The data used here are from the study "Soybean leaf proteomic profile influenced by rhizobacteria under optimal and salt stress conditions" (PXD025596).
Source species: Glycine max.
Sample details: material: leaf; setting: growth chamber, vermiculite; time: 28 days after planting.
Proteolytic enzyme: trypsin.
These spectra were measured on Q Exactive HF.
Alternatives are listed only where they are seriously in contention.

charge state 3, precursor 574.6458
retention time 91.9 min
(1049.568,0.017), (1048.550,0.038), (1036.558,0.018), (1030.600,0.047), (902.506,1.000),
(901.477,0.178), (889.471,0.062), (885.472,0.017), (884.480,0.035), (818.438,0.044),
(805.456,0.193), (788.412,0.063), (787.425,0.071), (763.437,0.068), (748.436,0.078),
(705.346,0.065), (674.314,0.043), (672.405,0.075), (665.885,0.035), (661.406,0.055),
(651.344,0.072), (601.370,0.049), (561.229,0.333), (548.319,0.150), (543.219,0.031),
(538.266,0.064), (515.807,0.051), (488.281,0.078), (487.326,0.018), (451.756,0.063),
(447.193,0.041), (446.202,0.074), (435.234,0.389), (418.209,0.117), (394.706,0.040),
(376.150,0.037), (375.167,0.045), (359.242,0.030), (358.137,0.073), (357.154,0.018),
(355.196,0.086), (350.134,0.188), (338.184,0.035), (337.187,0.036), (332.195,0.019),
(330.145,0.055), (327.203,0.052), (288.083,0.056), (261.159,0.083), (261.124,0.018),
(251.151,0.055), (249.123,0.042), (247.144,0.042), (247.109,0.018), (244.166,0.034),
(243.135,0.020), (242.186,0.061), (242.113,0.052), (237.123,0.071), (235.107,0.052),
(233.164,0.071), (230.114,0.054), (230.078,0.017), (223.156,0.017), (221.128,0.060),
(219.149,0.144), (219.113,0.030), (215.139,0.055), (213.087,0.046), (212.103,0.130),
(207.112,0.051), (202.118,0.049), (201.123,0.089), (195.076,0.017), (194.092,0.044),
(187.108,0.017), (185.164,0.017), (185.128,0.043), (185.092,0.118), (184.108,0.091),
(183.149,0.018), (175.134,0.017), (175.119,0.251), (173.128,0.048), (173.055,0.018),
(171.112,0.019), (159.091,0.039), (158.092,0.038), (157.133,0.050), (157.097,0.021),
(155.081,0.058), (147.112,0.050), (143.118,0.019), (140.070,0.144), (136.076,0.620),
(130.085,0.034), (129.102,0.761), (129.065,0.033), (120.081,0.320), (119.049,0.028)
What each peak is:
| m/z | ion |
|---|---|
| 175.119 | y1 |
| 338.184 | y2 |
| 435.234 | y3 |
| 548.319 | y4 |
| 661.406 | y5 |
| 748.436 | y6 |
| 805.456 | y7 |
| 902.506 | y8 |
| 451.756 | y8(2+) |
| 1030.600 | y9 |
| 515.807 | y9(2+) |
| 230.114 | b2 |
| 158.092 | y1-17 |
| 418.209 | y3-17 |
| 885.472 | y8-17 |
| 212.103 | b2-18 |
| 213.087 | b2-17 |
| 375.167 | b3-18 |
| 376.150 | b3-17 |
| 446.202 | b4-18 |
| 447.193 | b4-17 |
| 561.229 | b5-18 |
| 674.314 | b6-18 |
| 202.118 | a2 |
| 155.081 | int(PG) |
| 173.128 | int(SI-28) |
| 201.123 | int(SI) |
| 207.112 | int(YA-28) |
| 235.107 | int(YA) |
| 242.113 | int(PGS) |
| 242.186 | int(IK) |
| 261.124 | int(PY) |
| 350.134 | int(YAD) |
| 355.196 | int(PGSI) |
| 136.076 | immonium Y |
Candidates, best first:
#1 QTYADIKPGSIIPYR (prob. 99%)
Modified residues: none | Formula: C79H124N20O23 | Theoretical neutral mass: 1720.9148 Da | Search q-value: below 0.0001